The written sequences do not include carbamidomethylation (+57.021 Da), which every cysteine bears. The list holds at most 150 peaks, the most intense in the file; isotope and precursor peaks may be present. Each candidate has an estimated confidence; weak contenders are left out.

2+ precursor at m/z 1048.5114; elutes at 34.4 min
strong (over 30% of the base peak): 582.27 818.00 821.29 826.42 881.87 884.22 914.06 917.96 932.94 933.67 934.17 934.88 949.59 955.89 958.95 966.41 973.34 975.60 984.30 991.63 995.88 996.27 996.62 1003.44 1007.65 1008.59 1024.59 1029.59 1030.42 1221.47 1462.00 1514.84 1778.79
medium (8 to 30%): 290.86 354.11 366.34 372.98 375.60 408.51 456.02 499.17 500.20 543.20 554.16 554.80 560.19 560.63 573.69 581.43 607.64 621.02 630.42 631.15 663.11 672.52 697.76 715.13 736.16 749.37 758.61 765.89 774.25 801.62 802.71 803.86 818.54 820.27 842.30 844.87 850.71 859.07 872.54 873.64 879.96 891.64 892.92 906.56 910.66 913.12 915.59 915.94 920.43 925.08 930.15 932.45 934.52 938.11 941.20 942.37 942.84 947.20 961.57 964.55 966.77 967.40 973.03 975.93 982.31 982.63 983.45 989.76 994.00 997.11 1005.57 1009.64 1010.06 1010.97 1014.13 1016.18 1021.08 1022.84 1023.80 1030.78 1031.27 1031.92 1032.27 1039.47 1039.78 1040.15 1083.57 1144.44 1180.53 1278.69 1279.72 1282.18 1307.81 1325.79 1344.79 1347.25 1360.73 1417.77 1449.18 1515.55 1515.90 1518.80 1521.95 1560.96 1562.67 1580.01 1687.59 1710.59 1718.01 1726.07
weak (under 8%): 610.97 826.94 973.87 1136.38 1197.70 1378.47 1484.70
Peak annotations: y7 at 818.54, y13 at 1360.73, y14 at 1417.77, y15 at 1514.84, y16++ at 826.42, b5 at 582.27, b7 at 736.16, b9 at 920.43, b12 at 1221.47, b13 at 1278.69, b16 at 1562.67, b19++ at 975.60, b10-H2O at 1003.44, p-H2O++ at 1039.78, b13 isotope at 1279.72
Putative peptide: SEVEHPGPSTSIGGINYSHK (0.99)
Mods: none | Elemental formula: C90H138N26O32 | Monoisotopic mass: 2094.9970 Da | Explained intensity: 11% | Bond coverage: 9 of 19 | Measured neutral mass: 2095.008 Da

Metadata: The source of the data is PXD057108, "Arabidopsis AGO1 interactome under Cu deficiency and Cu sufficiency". Sample species: Arabidopsis thaliana. The study searches for proteins interacting with ARGONAUTE 1 (AGO1) in Arabidopsis seedlings grown under copper deficiency or copper sufficiency. Twin-Strep-tagged AGO1 complexes from independent transgenic lines were affinity purified and identified by tandem MS, with a TST-GFP line as a control for nonspecific binding. Sample details: strain: Col-0; material: seedlings; time: 12 days growth; extract: Strep-Tactin affinity purification of TST-AGO1 complexes. The digestion used trypsin. The mass spectrometer used was Orbitrap Fusion, with CID as the fragmentation method. Expect fragment mass errors of up to 0.5 m/z.